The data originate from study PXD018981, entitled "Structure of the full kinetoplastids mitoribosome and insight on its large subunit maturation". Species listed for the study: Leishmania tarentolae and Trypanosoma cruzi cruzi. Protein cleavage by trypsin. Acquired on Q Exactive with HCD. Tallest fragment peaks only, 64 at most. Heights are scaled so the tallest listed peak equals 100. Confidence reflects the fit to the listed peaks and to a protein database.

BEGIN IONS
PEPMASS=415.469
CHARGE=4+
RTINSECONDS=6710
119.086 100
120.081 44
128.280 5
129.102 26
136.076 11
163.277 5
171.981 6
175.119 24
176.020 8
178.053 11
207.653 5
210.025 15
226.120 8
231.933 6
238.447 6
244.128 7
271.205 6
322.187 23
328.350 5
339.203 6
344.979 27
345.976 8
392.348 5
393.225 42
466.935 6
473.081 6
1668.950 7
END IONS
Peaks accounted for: 175.119 y1; 322.187 y2; 393.225 y3; 244.128 b2; 226.120 b2-H2O; 339.203 b3-H2O; 120.081 imm(F); 136.076 imm(Y)
Proposed sequence: DKLKYDFQDLAFR (90%)
Modifications: none; Chemical formula: C77H115N19O22; Calculated mass: 1657.8464 Da; Share of listed intensity explained: 38%; Bond coverage: 4 of 12; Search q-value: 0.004; Source protein: Uncharacterized protein (LtaPh_3307201, A0A640KRR6); Position in protein: 121-133; Protein's organism: Leishmania tarentolae; Observed mass: 1657.847 Da; Order taken from the database: D1-K2, L3-L10